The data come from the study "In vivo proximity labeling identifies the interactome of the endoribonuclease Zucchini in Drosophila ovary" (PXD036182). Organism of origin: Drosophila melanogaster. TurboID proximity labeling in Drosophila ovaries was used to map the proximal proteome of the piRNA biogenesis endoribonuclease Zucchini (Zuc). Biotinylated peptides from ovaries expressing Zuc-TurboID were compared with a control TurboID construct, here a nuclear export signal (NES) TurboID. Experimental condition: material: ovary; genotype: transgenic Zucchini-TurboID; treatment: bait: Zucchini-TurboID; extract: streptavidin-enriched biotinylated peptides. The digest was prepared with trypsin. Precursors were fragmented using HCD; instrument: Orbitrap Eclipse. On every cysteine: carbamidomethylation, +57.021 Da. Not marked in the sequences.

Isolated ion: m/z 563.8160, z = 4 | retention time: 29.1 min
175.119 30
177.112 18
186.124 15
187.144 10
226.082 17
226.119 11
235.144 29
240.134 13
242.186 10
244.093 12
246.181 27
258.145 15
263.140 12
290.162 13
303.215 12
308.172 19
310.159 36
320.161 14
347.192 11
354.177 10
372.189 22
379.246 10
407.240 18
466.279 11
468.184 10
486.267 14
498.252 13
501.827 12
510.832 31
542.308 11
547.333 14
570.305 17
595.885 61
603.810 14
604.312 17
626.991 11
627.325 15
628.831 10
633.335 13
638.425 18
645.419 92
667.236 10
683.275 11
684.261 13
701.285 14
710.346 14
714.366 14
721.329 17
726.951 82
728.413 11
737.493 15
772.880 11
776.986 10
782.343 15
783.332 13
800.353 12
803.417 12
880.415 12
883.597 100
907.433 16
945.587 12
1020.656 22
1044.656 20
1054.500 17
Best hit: ENANGTNVYVGIHPSKVLIVK
Reliability: probable, 90%
Lower-ranked matches: none in contention
Molecular formula: C101H166N28O30 | Calculated mass: 2251.2325 Da | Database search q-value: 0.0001
Peaks accounted for:
| m/z | ion |
|---|---|
| 246.181 | y2 |
| 883.597 | y8 |
| 1020.656 | y9 |
| 510.832 | y9^2 |
| 595.885 | y11^2 |
| 645.419 | y12^2 |
| 726.951 | y13^2 |
| 244.093 | b2 |
| 701.285 | b7 |
| 800.353 | b8 |
| 501.827 | y9-H2O^2 |
| 226.082 | b2-H2O |
| 468.184 | b5-H2O |
| 683.275 | b7-H2O |
| 684.261 | b7-NH3 |
| 782.343 | b8-H2O |
| 783.332 | b8-NH3 |
| 235.144 | internal-VY-CO |
| 263.140 | internal-VY |
| 308.172 | internal-GIH |
| 320.161 | internal-YVG |
| 372.189 | internal-GTNV |
| 407.240 | internal-VGIH |
| 638.425 | internal-PSKVLI |